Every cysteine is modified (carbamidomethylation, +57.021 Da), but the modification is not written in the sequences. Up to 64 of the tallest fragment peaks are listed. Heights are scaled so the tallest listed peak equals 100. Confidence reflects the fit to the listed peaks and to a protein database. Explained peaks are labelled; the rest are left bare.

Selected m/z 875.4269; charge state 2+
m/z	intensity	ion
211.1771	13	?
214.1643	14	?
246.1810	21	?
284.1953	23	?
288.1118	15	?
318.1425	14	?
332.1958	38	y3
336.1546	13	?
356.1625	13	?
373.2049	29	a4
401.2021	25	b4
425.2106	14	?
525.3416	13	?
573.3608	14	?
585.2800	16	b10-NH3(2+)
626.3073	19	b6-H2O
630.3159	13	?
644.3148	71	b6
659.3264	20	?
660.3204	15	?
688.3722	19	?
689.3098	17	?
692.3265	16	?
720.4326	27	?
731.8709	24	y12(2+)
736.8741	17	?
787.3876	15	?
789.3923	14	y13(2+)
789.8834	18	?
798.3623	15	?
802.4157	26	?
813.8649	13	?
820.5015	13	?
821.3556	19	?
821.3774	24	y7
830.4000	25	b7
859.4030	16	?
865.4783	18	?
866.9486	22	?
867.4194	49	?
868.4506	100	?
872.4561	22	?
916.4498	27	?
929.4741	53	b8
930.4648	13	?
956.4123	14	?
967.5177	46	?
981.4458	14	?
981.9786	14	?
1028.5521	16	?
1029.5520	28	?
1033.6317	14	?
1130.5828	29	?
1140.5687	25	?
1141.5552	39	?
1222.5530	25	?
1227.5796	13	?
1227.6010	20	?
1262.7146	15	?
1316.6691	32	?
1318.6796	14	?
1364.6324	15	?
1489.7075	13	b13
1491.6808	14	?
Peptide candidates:
- ATDLKDWVQETMAKN	almost certain, 99%
Chemical formula: C75H120N20O26S | Error: -0.6 ppm | Explained intensity: 25% | Protein: Haptoglobin (Hp, Q61646) | Location: 333-347 | Organism: Mus musculus | Residues the ladder does not order: A1-T2, K5-D6, Q9-M12, K14-N15
Likely also present: TFSVWYVPEVTGTHK [z=2] - 336.1546 is b3, 868.4506 is y8, 967.5177 is y9, 1130.5828 is y10, 1316.6691 is y11

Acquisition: This one is from Mus musculus. Protease for the digest: trypsin. The peptides were measured on timsTOF Pro 2.